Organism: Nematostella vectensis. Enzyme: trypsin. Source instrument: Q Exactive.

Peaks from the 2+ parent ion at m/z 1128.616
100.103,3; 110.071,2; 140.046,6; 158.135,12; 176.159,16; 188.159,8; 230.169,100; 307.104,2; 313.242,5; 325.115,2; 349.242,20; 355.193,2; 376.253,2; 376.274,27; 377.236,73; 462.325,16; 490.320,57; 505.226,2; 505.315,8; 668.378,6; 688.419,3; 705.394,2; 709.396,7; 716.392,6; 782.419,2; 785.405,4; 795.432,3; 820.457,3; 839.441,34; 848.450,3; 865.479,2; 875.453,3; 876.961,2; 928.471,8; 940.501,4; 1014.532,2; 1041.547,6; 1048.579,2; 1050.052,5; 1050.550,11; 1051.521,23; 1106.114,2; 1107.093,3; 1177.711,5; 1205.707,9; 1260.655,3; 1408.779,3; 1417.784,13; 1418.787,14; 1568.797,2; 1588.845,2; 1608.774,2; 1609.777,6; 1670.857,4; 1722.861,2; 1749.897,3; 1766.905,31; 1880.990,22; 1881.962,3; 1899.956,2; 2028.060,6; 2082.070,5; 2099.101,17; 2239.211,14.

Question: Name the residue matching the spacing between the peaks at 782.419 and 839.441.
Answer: Gap of 57.022 observed, consistent with residue mass 57.021 for glycine (G).

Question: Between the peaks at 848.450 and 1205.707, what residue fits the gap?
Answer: The interval measures 357.257 and matches lysine (K) with a TMT 6/10/11-plex tag, residue mass 357.258.

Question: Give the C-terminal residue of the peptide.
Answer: Lysine, K.

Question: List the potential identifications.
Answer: (+229.16)-FLPTC(+57.02)K(+229.16)PDGNYEK(+229.16) [confident, 99%]

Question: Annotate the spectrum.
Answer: {"376.274": "y1", "505.315": "y2", "668.378": "y3", "782.419": "y4", "839.441": "y5", "1051.521": "y7", "1408.779": "y8", "1568.797": "y9", "1766.905": "y11", "940.501": "y12^2", "377.236": "b1", "490.320": "b2", "688.419": "b4", "848.450": "b5", "1205.707": "b6", "1417.784": "b8", "709.396": "b8^2", "1588.845": "b10", "349.242": "a1", "462.325": "a2", "820.457": "a5", "1177.711": "a6", "716.392": "internal PTC(+57.02)K(+229.16)", "928.471": "internal PTC(+57.02)K(+229.16)PD", "230.169": "cleaved tag", "1418.787": "b8+i"}